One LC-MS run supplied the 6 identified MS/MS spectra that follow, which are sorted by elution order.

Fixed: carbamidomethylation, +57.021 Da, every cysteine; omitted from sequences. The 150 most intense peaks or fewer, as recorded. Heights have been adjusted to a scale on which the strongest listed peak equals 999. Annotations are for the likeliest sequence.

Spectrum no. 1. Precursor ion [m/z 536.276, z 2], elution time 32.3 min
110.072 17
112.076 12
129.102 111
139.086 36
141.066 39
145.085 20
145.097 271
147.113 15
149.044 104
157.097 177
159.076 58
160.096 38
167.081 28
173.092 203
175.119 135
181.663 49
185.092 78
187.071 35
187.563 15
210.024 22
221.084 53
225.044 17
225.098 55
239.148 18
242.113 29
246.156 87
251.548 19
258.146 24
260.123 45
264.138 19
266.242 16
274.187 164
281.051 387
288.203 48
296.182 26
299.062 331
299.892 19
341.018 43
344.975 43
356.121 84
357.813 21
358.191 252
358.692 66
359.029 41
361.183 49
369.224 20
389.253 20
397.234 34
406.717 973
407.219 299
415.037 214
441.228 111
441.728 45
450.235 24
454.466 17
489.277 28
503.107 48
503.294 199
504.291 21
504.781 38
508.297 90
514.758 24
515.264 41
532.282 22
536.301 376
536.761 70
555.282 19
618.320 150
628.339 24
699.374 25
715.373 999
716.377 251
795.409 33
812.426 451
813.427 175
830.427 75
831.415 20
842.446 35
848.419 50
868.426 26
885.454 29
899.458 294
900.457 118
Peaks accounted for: y1 +R 175.119 | y2 +I 288.203 | y3 +T 389.253 | y4 +N 503.294 | y5 +D 618.320 | y6 +P 715.373 | y6²⁺ 358.191 | y7 +P 812.426 | y7²⁺ 406.717 | y8 +S 899.458 | y8²⁺ 450.235 | b2 +TA 173.092 | b3 +S 260.123 | y8-H2O²⁺ 441.228 | b3-H2O 242.113 | a2 145.097 | int. AS-H2O 141.066 | int. SP-CO 157.097 | int. AS 159.076 | int. SP-H2O 167.081 | int. SP 185.092 | y6²⁺ M+1 358.692 | y7²⁺ M+1 407.219 | y8-H2O²⁺ M+1 441.728 | y6 M+1 716.377 | y7 M+1 813.427 | y8 M+1 900.457
Matches:
* TASPPDNTIR (confidence 99%)
Matched intensity: 62%
Backbone bonds with an ion: 8 of 9
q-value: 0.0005
Protein's organism: Mycobacterium tuberculosis

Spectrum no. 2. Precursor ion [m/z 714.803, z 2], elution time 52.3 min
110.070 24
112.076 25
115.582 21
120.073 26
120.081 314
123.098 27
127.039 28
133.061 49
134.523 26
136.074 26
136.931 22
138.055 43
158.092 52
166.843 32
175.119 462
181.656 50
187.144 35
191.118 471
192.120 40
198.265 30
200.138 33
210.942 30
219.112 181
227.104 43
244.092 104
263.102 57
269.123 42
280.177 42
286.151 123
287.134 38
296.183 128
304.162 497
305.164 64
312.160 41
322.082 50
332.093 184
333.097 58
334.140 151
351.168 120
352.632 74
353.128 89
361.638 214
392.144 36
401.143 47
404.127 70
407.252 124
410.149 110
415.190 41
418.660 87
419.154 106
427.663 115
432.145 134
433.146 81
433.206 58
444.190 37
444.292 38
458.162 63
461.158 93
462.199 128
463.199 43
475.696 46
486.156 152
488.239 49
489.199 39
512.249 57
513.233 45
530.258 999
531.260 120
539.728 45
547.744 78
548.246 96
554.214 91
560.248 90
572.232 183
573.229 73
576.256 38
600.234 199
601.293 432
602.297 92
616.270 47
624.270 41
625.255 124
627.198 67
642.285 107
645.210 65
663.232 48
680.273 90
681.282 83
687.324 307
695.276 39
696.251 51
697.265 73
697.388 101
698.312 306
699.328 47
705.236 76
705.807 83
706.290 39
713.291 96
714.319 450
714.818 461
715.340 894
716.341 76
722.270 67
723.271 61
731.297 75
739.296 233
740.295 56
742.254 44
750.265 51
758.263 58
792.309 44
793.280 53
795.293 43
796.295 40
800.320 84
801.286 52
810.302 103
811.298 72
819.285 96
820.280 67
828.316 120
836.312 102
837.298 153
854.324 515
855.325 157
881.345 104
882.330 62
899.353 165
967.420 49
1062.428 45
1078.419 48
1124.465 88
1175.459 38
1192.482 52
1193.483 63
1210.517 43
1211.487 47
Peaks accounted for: y1 +R 175.119 | y2 +E 304.162 | y3 +E 433.206 | y4 +P 530.258 | y5 +A 601.293 | y7 +D(al)N 854.324 | y7²⁺ 427.663 | y8 +I 967.420 | y9²⁺ +Q 548.246 | b2 +AF 219.112 | b3 +D 334.140 | b4 +Q 462.199 | b7 +ID(al)N 828.316 | b8 +A 899.353 | y1-NH3 158.092 | y2-H2O 286.151 | y2-NH3 287.134 | y3-H2O 415.190 | y4-H2O 512.249 | y4-NH3 513.233 | y6-NH3 698.312 | y7-H2O 836.312 | y7-NH3 837.298 | y7-H2O²⁺ 418.660 | y7-NH3²⁺ 419.154 | y8-NH3²⁺ 475.696 | y9-NH3²⁺ 539.728 | y10-H2O 1192.482 | y10-NH3 1193.483 | b4-H2O 444.190 | b6-H2O 696.251 | b7-H2O 810.302 | b8-H2O 881.345 | b8-NH3 882.330 | a2 191.118 | a7 800.320 | parent-H2O²⁺ 705.807 | parent-NH3²⁺ 706.290 | int. PE 227.104 | int. DQ 244.092 | int. FD 263.102 | immonium F 120.081 | a2 M+1 192.120 | y2 M+1 305.164 | b4 M+1 463.199 | y4 M+1 531.260 | y5 M+1 602.297 | b7-H2O M+1 811.298 | y7 M+1 855.325
Matches:
* AFDQIDNAPEER, carrying an aluminium ion in place of three protons (+23.958 Da) at an undetermined site (confidence 90%)
Protein's organism: Mycobacterium tuberculosis

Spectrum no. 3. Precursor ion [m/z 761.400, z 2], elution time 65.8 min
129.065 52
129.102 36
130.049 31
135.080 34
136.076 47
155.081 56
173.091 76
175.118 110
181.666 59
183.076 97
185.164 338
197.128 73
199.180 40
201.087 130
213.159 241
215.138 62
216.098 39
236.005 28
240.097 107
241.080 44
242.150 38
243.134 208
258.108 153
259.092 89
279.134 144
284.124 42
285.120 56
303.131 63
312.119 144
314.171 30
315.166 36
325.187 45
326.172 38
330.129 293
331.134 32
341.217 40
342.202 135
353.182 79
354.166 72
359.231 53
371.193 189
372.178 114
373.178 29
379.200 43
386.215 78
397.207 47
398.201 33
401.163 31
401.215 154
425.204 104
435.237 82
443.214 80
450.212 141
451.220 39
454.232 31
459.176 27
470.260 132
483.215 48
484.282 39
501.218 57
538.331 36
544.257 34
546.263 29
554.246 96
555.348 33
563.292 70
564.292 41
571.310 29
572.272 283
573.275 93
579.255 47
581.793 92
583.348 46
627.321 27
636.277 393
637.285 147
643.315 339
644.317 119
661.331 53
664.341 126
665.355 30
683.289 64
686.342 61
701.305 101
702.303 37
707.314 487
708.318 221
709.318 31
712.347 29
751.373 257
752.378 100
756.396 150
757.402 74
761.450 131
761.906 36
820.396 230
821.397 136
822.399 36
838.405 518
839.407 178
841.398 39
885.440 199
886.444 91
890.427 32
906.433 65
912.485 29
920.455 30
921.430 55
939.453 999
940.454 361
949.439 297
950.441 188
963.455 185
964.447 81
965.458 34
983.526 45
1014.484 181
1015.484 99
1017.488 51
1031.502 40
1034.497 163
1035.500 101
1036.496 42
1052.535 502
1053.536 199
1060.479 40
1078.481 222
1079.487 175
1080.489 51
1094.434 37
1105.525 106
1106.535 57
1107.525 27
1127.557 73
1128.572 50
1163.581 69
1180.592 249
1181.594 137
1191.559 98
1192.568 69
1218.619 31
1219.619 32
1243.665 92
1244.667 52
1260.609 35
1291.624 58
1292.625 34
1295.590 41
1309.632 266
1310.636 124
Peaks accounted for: y2 +PY 279.134 | y3 +R 435.237 | y4 +Q 563.292 | y5 +T 664.341 | y6 +S 751.373 | y7 +S 838.405 | y8 +T 939.453 | y9 +L 1052.535 | y10 +Q 1180.592 | y11 +E 1309.632 | b2 +VL 213.159 | b3 +E 342.202 | b4 +Q 470.260 | b5 +L 583.348 | b11 1243.665 | y4-NH3 546.263 | y7-H2O 820.396 | y10-H2O²⁺ 581.793 | y11-H2O 1291.624 | a2 185.164 | a5 555.348 | int. LEQ-H2O 353.182 | int. LEQ 371.193 | int. TQR 386.215 | immonium Y 136.076 | y4 M+1 564.292 | y6 M+1 752.378 | y7-H2O M+1 821.397 | y7-H2O M+2 822.399 | y7 M+1 839.407 | y8 M+1 940.454 | y9 M+1 1053.536 | y10 M+1 1181.594 | b11 M+1 1244.667 | y11-H2O M+1 1292.625 | y11 M+1 1310.636
Matches:
* VLEQLTSSTQRPY (confidence 99%)
Matched intensity: 39%
Backbone bonds with an ion: 10 of 12
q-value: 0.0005
Protein's organism: Mycobacterium tuberculosis

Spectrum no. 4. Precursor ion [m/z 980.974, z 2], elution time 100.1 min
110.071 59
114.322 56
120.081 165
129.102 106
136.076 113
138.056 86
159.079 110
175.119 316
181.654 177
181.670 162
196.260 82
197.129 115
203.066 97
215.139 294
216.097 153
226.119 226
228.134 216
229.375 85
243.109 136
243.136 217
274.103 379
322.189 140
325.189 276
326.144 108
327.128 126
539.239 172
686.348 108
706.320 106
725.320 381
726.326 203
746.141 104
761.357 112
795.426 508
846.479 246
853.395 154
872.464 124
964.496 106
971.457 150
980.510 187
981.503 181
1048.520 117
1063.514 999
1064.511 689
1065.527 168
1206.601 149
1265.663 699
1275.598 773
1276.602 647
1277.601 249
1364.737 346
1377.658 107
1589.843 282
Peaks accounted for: y1 +R 175.119 | y2 +F 322.189 | y4 +GC 539.239 | y5 +W 725.320 | y8 +PLQ 1063.514 | y10 +PD 1275.598 | b2 +EI 243.136 | a2 215.139 | parent-H2O²⁺ 971.457 | immonium F 120.081 | y5 M+1 726.326 | y8 M+1 1064.511 | y10 M+1 1276.602 | y10 M+2 1277.601
Matches:
* EIVQNTPDPLQWGCFR at M+1 (confidence 90%)
Matched intensity: 45%
Backbone bonds with an ion: 7 of 15
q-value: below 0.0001
Protein's organism: Mycobacterium tuberculosis

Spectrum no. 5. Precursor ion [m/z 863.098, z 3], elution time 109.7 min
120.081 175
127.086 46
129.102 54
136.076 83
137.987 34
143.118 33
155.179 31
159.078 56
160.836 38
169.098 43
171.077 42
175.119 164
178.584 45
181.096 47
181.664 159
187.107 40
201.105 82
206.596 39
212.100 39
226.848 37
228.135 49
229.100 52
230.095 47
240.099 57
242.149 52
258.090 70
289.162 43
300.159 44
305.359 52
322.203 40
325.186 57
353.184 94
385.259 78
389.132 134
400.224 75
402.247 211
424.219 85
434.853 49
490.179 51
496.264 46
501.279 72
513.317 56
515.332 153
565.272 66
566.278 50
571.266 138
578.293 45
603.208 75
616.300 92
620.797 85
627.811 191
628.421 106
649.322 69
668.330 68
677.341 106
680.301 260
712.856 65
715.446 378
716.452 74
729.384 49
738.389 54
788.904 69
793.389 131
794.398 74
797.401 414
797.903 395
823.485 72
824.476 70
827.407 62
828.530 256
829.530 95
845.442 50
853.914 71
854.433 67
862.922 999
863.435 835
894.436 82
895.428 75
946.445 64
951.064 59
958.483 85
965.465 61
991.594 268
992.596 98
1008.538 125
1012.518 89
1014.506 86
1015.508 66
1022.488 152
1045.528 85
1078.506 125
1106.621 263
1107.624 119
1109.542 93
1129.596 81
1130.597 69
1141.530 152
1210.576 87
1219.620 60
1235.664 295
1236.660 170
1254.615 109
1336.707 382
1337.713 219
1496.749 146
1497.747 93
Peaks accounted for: y1 +R 175.119 | y5 565.272 | y6 +D 680.301 | y7 +I 793.389 | y8 +T 894.436 | y9 +A 965.465 | y10 +G 1022.488 | y11 +S 1109.542 | y12 +T 1210.576 | b10 946.445 | y5-CH4SO 501.279 | y7-CH4SO 729.384 | y11-CH4SO 1045.528 | y15-H2O²⁺ 738.389 | immonium F 120.081 | y5 M+1 566.278 | y7 M+1 794.398
Matches:
* ESTGASTLQAFLVATSGATIDGSVM(ox)R at M+1 (confidence 90%)
Matched intensity: 14%
Backbone bonds with an ion: 10 of 25
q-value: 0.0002
Protein's organism: Mycobacterium tuberculosis

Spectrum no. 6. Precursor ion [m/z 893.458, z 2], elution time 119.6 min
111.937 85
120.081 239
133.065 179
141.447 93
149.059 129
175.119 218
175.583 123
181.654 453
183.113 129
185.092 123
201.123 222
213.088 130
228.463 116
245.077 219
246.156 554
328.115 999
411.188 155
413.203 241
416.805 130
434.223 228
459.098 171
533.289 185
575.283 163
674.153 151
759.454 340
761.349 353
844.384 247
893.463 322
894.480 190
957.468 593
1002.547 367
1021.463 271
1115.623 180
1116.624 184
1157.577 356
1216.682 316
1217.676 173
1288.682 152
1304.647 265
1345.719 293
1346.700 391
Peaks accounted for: y1 +R 175.119 | y4 +GAM 434.223 | y5 +V 533.289 | y7 +LI 759.454 | y9 +QD 1002.547 | y10 +L 1115.623 | y11 +T 1216.682 | y12 +E 1345.719 | b2 +PD 213.088 | b3 +D 328.115 | a2 185.092 | parent²⁺ 893.463 | y10 M+1 1116.624 | y11 M+1 1217.676
Matches:
* PDDIETLQDLIVGAMR (confidence 99%)
Matched intensity: 39%
Backbone bonds with an ion: 10 of 15
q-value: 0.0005
Protein's organism: Mycobacterium tuberculosis

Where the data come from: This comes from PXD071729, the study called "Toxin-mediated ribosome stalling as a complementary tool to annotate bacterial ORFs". Source organism: Mycobacterium tuberculosis H37Rv. The proteins were cleaved with trypsin. Instrument for these spectra: Orbitrap Eclipse.